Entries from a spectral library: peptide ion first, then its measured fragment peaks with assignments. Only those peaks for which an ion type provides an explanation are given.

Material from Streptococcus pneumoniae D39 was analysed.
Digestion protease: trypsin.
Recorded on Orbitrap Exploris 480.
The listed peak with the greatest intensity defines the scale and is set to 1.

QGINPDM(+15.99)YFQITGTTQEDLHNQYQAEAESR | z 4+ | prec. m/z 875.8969
<pre>
262.151 (I=0.15) (y2)
299.170 (I=0.23) (b3)
395.201 (I=0.19) (b4-H2O)
413.213 (I=0.31) (b4)
462.236 (I=0.23) (y4)
468.205 (I=0.16) (y8-H2O²⁺)
662.308 (I=0.27) (y6)
755.307 (I=0.20) (b7-NH3)
772.343 (I=0.48) (b7)
790.369 (I=0.28) (y7)
935.395 (I=0.61) (b8)
953.422 (I=0.26) (y8)
959.932 (I=0.31) (y16²⁺)
960.428 (I=0.55) (y16²⁺ iso1)
1010.460 (I=0.31) (y17²⁺)
1030.465 (I=0.22) (y18-NH3²⁺)
1038.977 (I=0.51) (y18²⁺)
1039.478 (I=0.72) (y18²⁺ iso1)
1080.494 (I=0.42) (y19-H2O²⁺)
1082.476 (I=0.58) (b9)
1089.494 (I=1.00) (y19²⁺)
1146.014 (I=0.26) (y20²⁺)
1195.535 (I=0.52) (y10)
1201.544 (I=0.33) (b21-H2O²⁺)
1210.534 (I=0.34) (b10)
1332.588 (I=0.30) (y11)
1445.700 (I=0.22) (y12)
</pre>
Match probability: 0.99

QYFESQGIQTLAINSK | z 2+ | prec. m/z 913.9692
<pre>
216.099 (I=0.09) (internal SQ)
216.135 (I=0.08) (y2-H2O)
234.145 (I=0.33) (y2)
264.134 (I=1.00) (a2)
274.119 (I=0.25) (b2-H2O)
275.104 (I=0.11) (b2-NH3)
277.119 (I=0.55) (internal FE)
292.129 (I=0.66) (b2)
299.172 (I=0.12) (internal QGI)
331.163 (I=0.20) (y3-NH3)
346.139 (I=0.11) (internal FES-H2O)
348.187 (I=0.76) (y3)
364.152 (I=0.14) (internal FES)
386.204 (I=0.07) (internal SQGI)
414.236 (I=0.08) (internal QTLA)
421.184 (I=0.14) (b3-H2O)
422.170 (I=0.39) (b3-NH3)
439.198 (I=0.35) (b3)
461.275 (I=0.47) (y4)
532.310 (I=0.79) (y5)
550.231 (I=0.28) (b4-H2O)
551.220 (I=0.18) (b4-NH3)
568.238 (I=0.13) (b4)
637.258 (I=0.11) (b5-H2O)
638.246 (I=0.09) (b5-NH3)
645.394 (I=0.33) (y6)
655.276 (I=0.11) (b5)
746.444 (I=0.50) (y7)
765.314 (I=0.09) (b6-H2O)
823.329 (I=0.33) (b7-NH3)
840.358 (I=0.07) (b7)
857.481 (I=0.31) (y8-NH3)
874.494 (I=0.50) (y8)
904.958 (I=0.33) (precursor-H2O²⁺)
935.425 (I=0.12) (b8-H2O)
987.584 (I=0.12) (y9)
1027.583 (I=0.12) (y10-NH3)
1044.609 (I=0.87) (y10)
1155.639 (I=0.19) (y11-NH3)
1172.668 (I=0.20) (y11)
1242.687 (I=0.10) (y12-NH3)
1259.699 (I=0.58) (y12)
1348.662 (I=0.12) (b12-H2O)
1371.716 (I=0.09) (y13-NH3)
1388.739 (I=0.26) (y13)
1517.790 (I=0.10) (y14-H2O)
1535.792 (I=0.36) (y14)
</pre>
Match probability: 0.99

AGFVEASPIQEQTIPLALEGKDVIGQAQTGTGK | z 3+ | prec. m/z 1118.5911
<pre>
276.134 (I=0.46) (b3)
282.181 (I=0.08) (internal PLA)
300.158 (I=0.06) (internal VEA)
339.204 (I=0.17) (internal PIQ)
347.209 (I=0.19) (a4)
362.204 (I=0.11) (y4)
375.204 (I=0.07) (b4)
376.185 (I=0.07) (internal FVE)
463.250 (I=0.14) (y5)
476.251 (I=0.08) (a5)
504.246 (I=0.13) (b5)
575.290 (I=0.09) (b6)
591.305 (I=0.11) (y6)
596.305 (I=0.19) (internal PIQEQ)
644.309 (I=0.10) (b7-H2O)
697.350 (I=0.19) (internal PIQEQT)
792.419 (I=0.15) (y16-H2O²⁺)
847.426 (I=0.48) (y9)
942.023 (I=0.34) (y19²⁺)
942.510 (I=0.34) (y10-H2O)
960.510 (I=0.16) (y10)
1104.583 (I=0.07) (y22-NH3²⁺)
1174.621 (I=0.14) (y12)
1177.633 (I=0.11) (y23²⁺)
1233.164 (I=0.17) (y24-NH3²⁺)
1241.671 (I=0.10) (y24²⁺)
1346.731 (I=0.32) (b26²⁺)
1347.233 (I=0.71) (b26²⁺ iso1)
1359.748 (I=0.16) (y14)
1390.271 (I=0.10) (y27²⁺)
1481.775 (I=0.09) (y29-NH3²⁺)
1488.769 (I=0.14) (y15)
1489.779 (I=0.15) (y15 iso1)
1490.792 (I=0.17) (y15 iso2)
1601.859 (I=0.10) (y16)
1865.982 (I=0.08) (b18)
1883.029 (I=1.00) (y19)
</pre>
Match probability: 0.99